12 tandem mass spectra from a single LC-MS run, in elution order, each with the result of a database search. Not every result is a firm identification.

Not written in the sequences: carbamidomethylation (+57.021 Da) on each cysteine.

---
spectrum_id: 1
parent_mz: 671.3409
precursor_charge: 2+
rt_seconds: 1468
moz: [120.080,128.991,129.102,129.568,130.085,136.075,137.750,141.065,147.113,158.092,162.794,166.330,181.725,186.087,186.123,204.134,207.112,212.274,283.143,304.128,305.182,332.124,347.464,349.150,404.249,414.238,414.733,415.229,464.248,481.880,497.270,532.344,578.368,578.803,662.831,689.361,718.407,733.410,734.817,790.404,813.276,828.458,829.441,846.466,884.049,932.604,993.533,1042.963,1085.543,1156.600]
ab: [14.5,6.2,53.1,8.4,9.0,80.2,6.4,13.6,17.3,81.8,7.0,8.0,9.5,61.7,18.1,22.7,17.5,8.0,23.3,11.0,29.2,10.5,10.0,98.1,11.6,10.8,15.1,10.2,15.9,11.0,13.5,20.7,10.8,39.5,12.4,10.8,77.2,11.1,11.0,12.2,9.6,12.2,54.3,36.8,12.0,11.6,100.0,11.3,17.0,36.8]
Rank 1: NAYFQGEKVTGK
Chance of being right: 0.99
Other candidates: none in contention
Modifications: none
Precursor mass error: -3.9 ppm
Fragment annotation: y1 = 147.113; y2 = 204.134; y3 = 305.182; y4 = 404.249; y5 = 532.344; y7 = 718.407; y8 = 846.466; y9 = 993.533; y9++ = 497.270; y10 = 1156.600; y10++ = 578.803; b2 = 186.087; b3 = 349.150; y1-H2O = 129.102; y1-NH3 = 130.085; y2-H2O = 186.123; y8-H2O = 828.458; y8-NH3 = 829.441; y8-H2O++ = 414.733; b3-NH3 = 332.124; a2 = 158.092; prec-NH3++ = 662.831; immonium F = 120.080; immonium Y = 136.075

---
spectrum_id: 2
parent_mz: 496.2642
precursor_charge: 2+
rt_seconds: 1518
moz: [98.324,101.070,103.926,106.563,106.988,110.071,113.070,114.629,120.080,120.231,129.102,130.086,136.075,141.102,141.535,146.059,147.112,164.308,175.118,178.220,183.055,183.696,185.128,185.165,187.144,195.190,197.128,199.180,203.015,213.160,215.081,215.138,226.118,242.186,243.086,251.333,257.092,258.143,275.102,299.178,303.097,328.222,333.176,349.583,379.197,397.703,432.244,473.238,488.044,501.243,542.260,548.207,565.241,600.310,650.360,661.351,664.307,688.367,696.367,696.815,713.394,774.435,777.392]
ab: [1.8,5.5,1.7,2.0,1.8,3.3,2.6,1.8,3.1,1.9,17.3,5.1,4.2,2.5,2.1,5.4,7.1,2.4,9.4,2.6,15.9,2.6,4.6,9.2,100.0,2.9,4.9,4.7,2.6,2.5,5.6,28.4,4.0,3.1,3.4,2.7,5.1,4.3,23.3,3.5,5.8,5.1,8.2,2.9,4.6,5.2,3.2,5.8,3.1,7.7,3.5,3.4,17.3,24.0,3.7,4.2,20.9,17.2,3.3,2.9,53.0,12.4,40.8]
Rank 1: TIIVNM[Oxidation]ER
Chance of being right: 0.99
Other candidates: none in contention
Modifications: oxidation on M6
Precursor mass error: -3.0 ppm
Fragment annotation: y1 = 175.118; y4 = 565.241; y5 = 664.307; y6 = 777.392; b2 = 215.138; b3 = 328.222; b6 = 688.367; y4-CH4SO = 501.243; y4-NH3 = 548.207; y5-CH4SO = 600.310; y6-CH4SO = 713.394; b2-H2O = 197.128; a2 = 187.144; internal IV-CO = 185.165; internal IV = 213.160

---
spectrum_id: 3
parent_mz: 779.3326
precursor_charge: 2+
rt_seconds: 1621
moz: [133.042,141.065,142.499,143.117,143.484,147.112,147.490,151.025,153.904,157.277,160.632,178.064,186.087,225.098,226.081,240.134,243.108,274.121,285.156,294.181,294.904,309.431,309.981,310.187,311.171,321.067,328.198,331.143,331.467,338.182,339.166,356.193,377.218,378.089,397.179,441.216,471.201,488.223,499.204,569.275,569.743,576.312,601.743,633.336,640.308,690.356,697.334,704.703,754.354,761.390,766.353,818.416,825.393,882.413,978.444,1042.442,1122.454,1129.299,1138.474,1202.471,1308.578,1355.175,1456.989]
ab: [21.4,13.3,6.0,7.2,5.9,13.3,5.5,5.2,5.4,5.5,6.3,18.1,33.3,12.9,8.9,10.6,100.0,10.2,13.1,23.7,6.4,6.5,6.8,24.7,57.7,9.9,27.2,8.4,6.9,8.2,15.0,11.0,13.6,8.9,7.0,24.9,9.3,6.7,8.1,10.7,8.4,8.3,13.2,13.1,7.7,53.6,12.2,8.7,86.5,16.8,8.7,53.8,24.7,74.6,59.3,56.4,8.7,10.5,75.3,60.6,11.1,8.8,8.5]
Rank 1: ANGLCCGAGGAQM[Oxidation]FK
Chance of being right: 0.99
Other candidates: none in contention
Modifications: oxidation on M13
Precursor mass error: -1.8 ppm
Fragment annotation: y1 = 147.112; y2 = 294.181; y3 = 441.216; y4 = 569.275; y5 = 640.308; y6 = 697.334; y7 = 754.354; y8 = 825.393; y9 = 882.413; y10 = 1042.442; y11 = 1202.471; y11++ = 601.743; b2 = 186.087; b3 = 243.108; b4 = 356.193; y3-CH4SO = 377.218; y5-CH4SO = 576.312; y6-CH4SO = 633.336; y7-CH4SO = 690.356; y8-CH4SO = 761.390; y9-CH4SO = 818.416; y10-CH4SO = 978.444; y11-CH4SO = 1138.474; y11-CH4SO++ = 569.743; y13-CH4SO = 1308.578; b3-H2O = 225.098; b3-NH3 = 226.081; b4-H2O = 338.182; b4-NH3 = 339.166; a4 = 328.198; internal LC = 274.121; internal NGL = 285.156; internal CC = 321.067; internal GLC = 331.143; internal CCG = 378.089; immonium C(cam) = 133.042

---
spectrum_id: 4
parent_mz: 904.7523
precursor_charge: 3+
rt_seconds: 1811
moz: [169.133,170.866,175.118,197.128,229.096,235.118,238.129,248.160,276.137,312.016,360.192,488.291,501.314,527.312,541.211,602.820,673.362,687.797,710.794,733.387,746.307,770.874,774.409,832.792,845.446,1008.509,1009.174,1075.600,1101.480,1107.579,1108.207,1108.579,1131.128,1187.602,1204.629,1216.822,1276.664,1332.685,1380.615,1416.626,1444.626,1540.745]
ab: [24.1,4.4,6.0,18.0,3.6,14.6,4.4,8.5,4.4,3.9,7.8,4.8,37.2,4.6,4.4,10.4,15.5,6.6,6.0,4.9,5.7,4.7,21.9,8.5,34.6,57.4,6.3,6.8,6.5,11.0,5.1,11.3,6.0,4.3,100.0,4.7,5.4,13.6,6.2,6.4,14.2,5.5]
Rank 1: KM[Oxidation]HNGM[Oxidation]DFTANTGAPVYATGDGVVAR
Chance of being right: 0.90
Other candidates: none in contention
Modifications: oxidation on M2 and oxidation on M6
Precursor mass error: -3.0 ppm
Fragment annotation: y1 = 175.118; y5 = 501.314; y7 = 673.362; y8 = 774.409; y9 = 845.446; y10 = 1008.509; y11 = 1107.579; y12 = 1204.629; y12++ = 602.820; y14 = 1332.685; b2 = 276.137; y12-NH3 = 1187.602; b10-CH4SO = 1101.480; b14-CH4SO = 1444.626; b14-NH3++ = 746.307; internal PV-CO = 169.133; internal PV = 197.128; internal PVY = 360.192; y11 13C = 1108.579

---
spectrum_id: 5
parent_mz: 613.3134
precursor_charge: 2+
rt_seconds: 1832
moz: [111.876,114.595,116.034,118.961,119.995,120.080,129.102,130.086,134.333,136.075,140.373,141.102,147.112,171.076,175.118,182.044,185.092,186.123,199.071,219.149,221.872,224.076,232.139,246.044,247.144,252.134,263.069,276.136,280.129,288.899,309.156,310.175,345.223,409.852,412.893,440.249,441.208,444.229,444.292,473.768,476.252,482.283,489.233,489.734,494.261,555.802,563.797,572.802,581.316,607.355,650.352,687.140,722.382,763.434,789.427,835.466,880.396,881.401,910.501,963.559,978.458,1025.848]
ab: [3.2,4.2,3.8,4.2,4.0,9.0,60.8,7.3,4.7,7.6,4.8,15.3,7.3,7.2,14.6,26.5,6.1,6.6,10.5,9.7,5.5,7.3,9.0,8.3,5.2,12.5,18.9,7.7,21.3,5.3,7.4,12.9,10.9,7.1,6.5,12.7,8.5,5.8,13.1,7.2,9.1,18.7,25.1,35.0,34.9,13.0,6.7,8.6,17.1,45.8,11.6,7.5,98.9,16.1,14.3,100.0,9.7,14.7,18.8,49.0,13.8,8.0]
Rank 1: DM[Oxidation]KIDYVGIR
Chance of being right: 0.99
Other candidates: none in contention
Modifications: oxidation on M2
Precursor mass error: -4.1 ppm
Fragment annotation: y1 = 175.118; y3 = 345.223; y4 = 444.292; y5 = 607.355; y6 = 722.382; y7 = 835.466; y8 = 963.559; y8++ = 482.283; y9++ = 555.802; b2 = 263.069; b7 = 881.401; b7++ = 441.208; y8-NH3++ = 473.768; b2-CH4SO = 199.071; b4-CH4SO = 440.249; prec-CH4SO++ = 581.316; internal M[Oxidation]K = 276.136; immonium Y = 136.075

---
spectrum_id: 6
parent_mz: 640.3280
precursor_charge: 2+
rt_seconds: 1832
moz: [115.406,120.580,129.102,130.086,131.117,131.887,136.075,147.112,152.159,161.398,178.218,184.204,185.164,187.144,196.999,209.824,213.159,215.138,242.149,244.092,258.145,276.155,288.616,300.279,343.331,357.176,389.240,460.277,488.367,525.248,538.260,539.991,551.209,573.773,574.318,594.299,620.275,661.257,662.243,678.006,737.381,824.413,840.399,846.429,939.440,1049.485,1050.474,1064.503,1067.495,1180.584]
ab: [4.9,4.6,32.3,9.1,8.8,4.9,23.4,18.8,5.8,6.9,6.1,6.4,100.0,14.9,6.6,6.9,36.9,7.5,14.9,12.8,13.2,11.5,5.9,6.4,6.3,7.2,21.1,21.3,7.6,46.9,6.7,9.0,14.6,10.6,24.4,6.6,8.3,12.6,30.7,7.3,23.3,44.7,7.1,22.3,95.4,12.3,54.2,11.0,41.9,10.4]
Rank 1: VLQDSYNALEK
Chance of being right: 0.99
Other candidates: none in contention
Modifications: none
Precursor mass error: -3.2 ppm
Fragment annotation: y1 = 147.112; y2 = 276.155; y3 = 389.240; y4 = 460.277; y5 = 574.318; y6 = 737.381; y7 = 824.413; y8 = 939.440; y9 = 1067.495; y10 = 1180.584; b2 = 213.159; y1-H2O = 129.102; y1-NH3 = 130.086; y2-H2O = 258.145; y9-H2O = 1049.485; y9-NH3 = 1050.474; y9-H2O++ = 525.248; a2 = 185.164; internal LQ = 242.149; internal QD = 244.092; internal LQD = 357.176; immonium Y = 136.075

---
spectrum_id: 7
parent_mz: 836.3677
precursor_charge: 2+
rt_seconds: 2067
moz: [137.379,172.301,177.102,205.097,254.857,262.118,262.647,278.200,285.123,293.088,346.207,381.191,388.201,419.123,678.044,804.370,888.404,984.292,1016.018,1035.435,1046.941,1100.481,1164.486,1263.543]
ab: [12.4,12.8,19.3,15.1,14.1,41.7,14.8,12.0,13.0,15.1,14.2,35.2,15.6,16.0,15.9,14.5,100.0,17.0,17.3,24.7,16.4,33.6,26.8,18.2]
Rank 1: GFGFVEM[Oxidation]PNDSEAQK
Chance of being right: 0.99
Other candidates: none in contention
Modifications: oxidation on M7
Precursor mass error: -2.3 ppm
Fragment annotation: y3 = 346.207; y8 = 888.404; y9 = 1035.435; y10 = 1164.486; y11 = 1263.543; b2 = 205.097; b3 = 262.118; y10-CH4SO = 1100.481; a2 = 177.102; prec-CH4SO++ = 804.370

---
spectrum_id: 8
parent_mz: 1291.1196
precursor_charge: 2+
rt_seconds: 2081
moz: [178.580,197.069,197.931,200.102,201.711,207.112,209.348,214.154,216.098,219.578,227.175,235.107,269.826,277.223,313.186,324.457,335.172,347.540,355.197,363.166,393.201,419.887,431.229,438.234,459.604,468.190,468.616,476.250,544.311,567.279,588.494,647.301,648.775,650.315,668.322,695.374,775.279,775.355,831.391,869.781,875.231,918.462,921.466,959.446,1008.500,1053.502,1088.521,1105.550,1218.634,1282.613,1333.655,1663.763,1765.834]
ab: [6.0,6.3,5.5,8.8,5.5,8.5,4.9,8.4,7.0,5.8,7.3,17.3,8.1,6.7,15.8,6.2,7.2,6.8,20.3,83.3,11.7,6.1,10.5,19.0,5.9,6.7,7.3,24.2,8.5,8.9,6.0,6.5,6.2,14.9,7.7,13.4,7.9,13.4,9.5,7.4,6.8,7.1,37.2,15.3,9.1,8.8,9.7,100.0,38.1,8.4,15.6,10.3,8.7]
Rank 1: YAQILNNTNTDDIPSPEKEYQK
Chance of being right: 0.99
Other candidates: none in contention
Modifications: none
Precursor mass error: -3.8 ppm
Fragment annotation: y3 = 438.234; y4 = 567.279; y5 = 695.374; y7 = 921.466; y8 = 1008.500; y9 = 1105.550; y10 = 1218.634; y11 = 1333.655; y18++ = 1053.502; b2 = 235.107; b3 = 363.166; b4 = 476.250; b8 = 918.462; y9-NH3 = 1088.521; a2 = 207.112; a3 = 335.172; prec-NH3++ = 1282.613; internal AQ = 200.102; internal NT = 216.098; internal IL = 227.175; internal AQI = 313.186; internal PEK = 355.197; internal PEKEY = 647.301; internal PSPEKE = 668.322

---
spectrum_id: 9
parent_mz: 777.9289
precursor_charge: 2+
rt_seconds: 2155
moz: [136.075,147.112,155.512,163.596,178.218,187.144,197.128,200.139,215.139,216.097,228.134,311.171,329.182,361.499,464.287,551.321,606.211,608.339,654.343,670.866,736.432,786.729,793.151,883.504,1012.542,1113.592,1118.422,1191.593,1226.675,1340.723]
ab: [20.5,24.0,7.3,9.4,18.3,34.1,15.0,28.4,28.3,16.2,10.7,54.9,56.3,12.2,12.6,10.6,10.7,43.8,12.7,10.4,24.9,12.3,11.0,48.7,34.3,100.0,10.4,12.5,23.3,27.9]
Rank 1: ITNITEFKGSGFLK
Chance of being right: 0.99
Other candidates: none in contention
Modifications: none
Precursor mass error: -1.3 ppm
Fragment annotation: y1 = 147.112; y4 = 464.287; y5 = 551.321; y6 = 608.339; y7 = 736.432; y8 = 883.504; y9 = 1012.542; y10 = 1113.592; y11 = 1226.675; y12 = 1340.723; y12++ = 670.866; b2 = 215.139; b3 = 329.182; b2-H2O = 197.128; b3-H2O = 311.171; b6-H2O = 654.343; a2 = 187.144; internal NI-CO = 200.139; internal TN = 216.097; internal NI = 228.134

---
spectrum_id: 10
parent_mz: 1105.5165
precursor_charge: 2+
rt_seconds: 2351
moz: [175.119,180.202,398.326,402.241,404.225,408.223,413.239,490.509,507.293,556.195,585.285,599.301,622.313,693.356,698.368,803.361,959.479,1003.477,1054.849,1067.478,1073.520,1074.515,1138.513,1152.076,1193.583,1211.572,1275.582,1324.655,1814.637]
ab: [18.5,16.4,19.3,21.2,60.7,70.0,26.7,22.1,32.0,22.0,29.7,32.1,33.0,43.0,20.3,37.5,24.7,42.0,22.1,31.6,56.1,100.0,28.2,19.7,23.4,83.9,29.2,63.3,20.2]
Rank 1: ATGGGMSFILHASIGGSM[Oxidation]DAASR
Chance of being right: 0.60
Other candidates: none in contention
Fragment annotation: y1 = 175.119; y4 = 404.225; y11 = 1067.478; y12 = 1138.513; y13 = 1275.582; y9-CH4SO = 803.361; y11-CH4SO = 1003.477; y12-CH4SO = 1074.515; y13-CH4SO = 1211.572; y14-CH4SO = 1324.655; prec-CH4SO++ = 1073.520

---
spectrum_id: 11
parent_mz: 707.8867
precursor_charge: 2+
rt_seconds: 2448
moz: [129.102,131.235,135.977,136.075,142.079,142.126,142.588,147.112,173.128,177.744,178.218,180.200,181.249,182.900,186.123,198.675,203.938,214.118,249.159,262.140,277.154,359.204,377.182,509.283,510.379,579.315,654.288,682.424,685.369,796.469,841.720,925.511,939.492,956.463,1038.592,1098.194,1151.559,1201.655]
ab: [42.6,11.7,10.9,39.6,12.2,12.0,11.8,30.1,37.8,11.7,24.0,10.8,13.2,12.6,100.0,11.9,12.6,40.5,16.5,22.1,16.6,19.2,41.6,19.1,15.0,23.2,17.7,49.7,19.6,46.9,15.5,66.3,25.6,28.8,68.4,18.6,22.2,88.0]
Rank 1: NVYIENPILSPR
Chance of being right: 0.99
Other candidates: none in contention
Modifications: none
Precursor mass error: -2.0 ppm
Fragment annotation: y3 = 359.204; y6 = 682.424; y7 = 796.469; y8 = 925.511; y9 = 1038.592; y10 = 1201.655; b2 = 214.118; b3 = 377.182; a2 = 186.123; internal YI-CO = 249.159; internal YI = 277.154; immonium Y = 136.075

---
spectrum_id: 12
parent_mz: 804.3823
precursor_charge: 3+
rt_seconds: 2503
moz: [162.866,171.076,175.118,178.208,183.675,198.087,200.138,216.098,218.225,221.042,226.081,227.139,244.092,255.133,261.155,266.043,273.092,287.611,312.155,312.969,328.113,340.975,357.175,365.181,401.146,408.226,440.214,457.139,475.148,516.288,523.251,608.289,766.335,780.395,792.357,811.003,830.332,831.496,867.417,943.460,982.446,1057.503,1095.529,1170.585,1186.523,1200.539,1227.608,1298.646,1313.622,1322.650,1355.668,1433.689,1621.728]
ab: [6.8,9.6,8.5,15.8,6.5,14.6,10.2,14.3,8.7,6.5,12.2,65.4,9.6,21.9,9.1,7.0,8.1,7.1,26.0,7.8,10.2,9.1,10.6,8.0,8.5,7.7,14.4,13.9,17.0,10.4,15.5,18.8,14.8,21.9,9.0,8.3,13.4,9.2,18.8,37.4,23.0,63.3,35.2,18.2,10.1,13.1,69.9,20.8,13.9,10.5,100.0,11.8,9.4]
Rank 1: QSEM[Oxidation]IENIQNILDSEKDFNK
Chance of being right: 0.90
Other candidates: none in contention
Modifications: oxidation on M4
Precursor mass error: -3.0 ppm
Fragment annotation: y2 = 261.155; y3 = 408.226; y4 = 523.251; y6 = 780.395; y7 = 867.417; y8 = 982.446; y9 = 1095.529; y11 = 1322.650; b2 = 216.098; y12-NH3 = 1433.689; b2-H2O = 198.087; b3-NH3 = 328.113; b4-NH3 = 475.148; b7-H2O = 830.332; internal IEN = 357.175

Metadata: In terms of species, the sample is from Flavobacterium johnsoniae UW101. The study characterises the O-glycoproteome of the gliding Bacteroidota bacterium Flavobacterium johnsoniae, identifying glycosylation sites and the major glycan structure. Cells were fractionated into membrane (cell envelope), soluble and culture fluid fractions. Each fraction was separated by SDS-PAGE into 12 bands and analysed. Sample conditions: strain: UW101; extract: SDS-PAGE gel bands, trypsin digest. Cleaved with trypsin. MS used: Orbitrap Fusion Lumos.